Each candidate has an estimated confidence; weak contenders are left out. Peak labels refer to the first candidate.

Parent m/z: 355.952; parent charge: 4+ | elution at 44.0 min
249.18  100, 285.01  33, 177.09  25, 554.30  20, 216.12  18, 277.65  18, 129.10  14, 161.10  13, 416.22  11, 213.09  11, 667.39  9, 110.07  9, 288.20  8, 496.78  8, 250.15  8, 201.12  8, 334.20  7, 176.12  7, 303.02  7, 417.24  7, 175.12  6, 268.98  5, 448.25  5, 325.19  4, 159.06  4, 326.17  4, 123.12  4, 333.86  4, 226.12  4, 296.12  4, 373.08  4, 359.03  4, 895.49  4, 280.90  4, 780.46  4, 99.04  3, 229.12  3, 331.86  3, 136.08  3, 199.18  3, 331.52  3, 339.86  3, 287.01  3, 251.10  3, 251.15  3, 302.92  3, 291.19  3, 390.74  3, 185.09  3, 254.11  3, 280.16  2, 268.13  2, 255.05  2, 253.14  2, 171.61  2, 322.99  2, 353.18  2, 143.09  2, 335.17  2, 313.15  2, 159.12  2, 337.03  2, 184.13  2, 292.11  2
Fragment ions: 175.12 [y1]; 288.20 [y2]; 417.24 [y3]; 554.30 [y4]; 277.65 [y4++]; 667.39 [y5]; 334.20 [y5++]; 780.46 [y6]; 390.74 [y6++]; 895.49 [y7]; 448.25 [y7++]; 496.78 [y8++]; 331.52 [y8+++]; 416.22 [b11+++]; 313.15 [b3-NH3]; 326.17 [PDI internal]; 110.07 [immonium H]; 331.86 [y8+++ iso1]
Peptide: NSKVPDIIHELR
ID confidence: 99%
Molecular formula: C62H105N19O19 | Explained intensity: 27% | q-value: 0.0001 | Protein match: UDP-glucose/GDP-mannose dehydrogenase family protein (NITMOv2_3370, A0A0K2GGL3) | Residues: 332-343 | Protein's organism: Nitrospira moscoviensis | Measured neutral mass: 1419.779 Da | Residues the ladder does not order: N1-V4

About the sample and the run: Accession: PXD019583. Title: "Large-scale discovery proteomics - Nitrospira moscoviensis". The sample material stems from Nitrospira moscoviensis. Sample details: run type: fraction series; strain: M-1; genome: NZ_CP011801.1; material: cells; medium: NOB mineral salts medium with nitrite; setting: membrane bioreactor, steady state; extract: soluble protein fraction, high pH reversed-phase fractionated; fraction: high pH fraction 4. The proteins were cleaved with trypsin. Source instrument: Q Exactive.